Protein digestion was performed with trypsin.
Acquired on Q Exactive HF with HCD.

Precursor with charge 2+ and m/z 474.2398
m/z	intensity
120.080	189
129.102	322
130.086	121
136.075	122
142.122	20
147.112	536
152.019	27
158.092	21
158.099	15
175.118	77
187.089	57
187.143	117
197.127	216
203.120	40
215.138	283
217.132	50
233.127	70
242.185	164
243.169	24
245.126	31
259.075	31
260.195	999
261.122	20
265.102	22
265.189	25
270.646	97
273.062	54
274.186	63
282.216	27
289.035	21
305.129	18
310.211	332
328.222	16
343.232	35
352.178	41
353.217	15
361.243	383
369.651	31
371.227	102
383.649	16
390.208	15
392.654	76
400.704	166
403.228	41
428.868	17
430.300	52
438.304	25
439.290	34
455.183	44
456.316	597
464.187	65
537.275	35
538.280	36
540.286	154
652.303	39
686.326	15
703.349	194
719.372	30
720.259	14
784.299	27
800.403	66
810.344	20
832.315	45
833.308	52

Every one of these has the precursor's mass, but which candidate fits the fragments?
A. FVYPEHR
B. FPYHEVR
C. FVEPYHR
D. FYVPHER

Candidate B. b and y ions matched to peaks: 4 for A, 10 for B, 3 for C and 4 for D.

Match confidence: high, 99%
Labelled peaks: {"y1": 175.12, "y2": 274.19, "y3": 403.23, "y4": 540.29, "y4^2+": 270.65, "y5": 703.35, "y5^2+": 352.18, "y6": 800.40, "y6^2+": 400.70, "b2": 245.13, "y1-NH3": 158.09, "y5-NH3": 686.33, "a2": 217.13, "immonium F": 120.08, "immonium Y": 136.08}